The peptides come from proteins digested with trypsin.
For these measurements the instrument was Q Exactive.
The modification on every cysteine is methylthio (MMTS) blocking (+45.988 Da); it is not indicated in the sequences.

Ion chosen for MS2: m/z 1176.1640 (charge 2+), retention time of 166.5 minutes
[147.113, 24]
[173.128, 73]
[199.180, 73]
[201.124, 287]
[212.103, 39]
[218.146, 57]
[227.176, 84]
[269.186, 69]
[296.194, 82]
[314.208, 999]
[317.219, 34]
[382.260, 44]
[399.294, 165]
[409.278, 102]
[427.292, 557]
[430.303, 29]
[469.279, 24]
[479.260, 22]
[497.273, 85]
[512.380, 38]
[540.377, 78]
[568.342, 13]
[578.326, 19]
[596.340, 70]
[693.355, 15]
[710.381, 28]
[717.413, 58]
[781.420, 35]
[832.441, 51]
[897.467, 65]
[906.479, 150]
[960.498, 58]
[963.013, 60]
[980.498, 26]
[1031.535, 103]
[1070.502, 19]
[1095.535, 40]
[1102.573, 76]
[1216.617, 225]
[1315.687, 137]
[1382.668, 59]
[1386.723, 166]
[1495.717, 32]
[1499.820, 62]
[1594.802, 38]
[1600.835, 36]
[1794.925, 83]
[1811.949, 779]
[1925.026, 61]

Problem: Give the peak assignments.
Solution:
147.113: y1
173.128: a2
199.180: int(LL-CO)
201.124: b2
212.103: int(PN)
227.176: int(LL)
296.194: b3-H2O
314.208: b3
317.219: y3
399.294: a4
409.278: b4-H2O
427.292: b4
430.303: y4
497.273: int(PNTLA)
512.380: a5
540.377: b5
596.340: int(PNTLAV)
717.413: y7
832.441: y8
897.467: y18-H2O 2+
906.479: y18 2+
960.498: y9
963.013: y19 2+
1031.535: y10
1102.573: y11
1216.617: y12
1315.687: y13
1386.723: y14
1499.820: y15
1794.925: y18-NH3
1811.949: y18
1925.026: y19

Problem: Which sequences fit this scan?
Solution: SLLIIPNTLAVNAAQDATDLVAK, probability 0.99

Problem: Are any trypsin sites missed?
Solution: No.

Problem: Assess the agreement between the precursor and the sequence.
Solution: The error is +1.1 ppm, given a calculated m/z of 1176.1627.

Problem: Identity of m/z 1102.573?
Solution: The ion at m/z 1102.573 is y11, corresponding to the last 11 residues (AAQDATDLVAK), charge 1+.

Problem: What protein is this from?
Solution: T-complex protein 1 subunit alpha (TCP1, Q5ZMG9), residues 447 to 469.